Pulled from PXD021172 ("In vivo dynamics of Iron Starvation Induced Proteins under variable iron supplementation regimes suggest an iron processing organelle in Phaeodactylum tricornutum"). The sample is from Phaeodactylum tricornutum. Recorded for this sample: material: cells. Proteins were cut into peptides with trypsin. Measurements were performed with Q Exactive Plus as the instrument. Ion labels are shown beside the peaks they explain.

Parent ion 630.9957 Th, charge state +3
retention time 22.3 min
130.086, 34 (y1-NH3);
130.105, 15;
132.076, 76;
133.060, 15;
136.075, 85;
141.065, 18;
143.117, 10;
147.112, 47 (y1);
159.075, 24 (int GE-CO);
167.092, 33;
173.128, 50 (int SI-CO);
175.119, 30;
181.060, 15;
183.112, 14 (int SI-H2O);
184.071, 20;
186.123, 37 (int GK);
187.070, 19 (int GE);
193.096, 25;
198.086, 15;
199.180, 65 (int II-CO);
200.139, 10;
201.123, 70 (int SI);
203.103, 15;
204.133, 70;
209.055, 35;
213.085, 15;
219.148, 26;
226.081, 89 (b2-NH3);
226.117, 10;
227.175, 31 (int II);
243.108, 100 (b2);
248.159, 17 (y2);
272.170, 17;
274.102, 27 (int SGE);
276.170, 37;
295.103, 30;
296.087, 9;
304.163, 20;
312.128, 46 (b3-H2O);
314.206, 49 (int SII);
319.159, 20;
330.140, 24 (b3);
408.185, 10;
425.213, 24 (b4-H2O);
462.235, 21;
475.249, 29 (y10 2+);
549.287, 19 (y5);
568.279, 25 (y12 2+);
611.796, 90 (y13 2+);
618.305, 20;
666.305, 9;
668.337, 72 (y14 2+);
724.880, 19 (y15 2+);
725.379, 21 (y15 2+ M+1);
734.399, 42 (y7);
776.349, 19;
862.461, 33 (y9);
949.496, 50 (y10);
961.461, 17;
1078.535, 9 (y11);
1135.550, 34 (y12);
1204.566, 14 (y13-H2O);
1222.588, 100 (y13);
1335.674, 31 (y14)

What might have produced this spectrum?
NQSIIISGESGAGKTEATK
P(correct): 0.99

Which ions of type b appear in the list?
b2 and b3.

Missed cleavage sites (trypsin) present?
Yes; the enzyme missed 1, after K14.

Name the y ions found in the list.
y1, y2, y5, y7, y9, y10, y11, y12, y13, y14 and y15.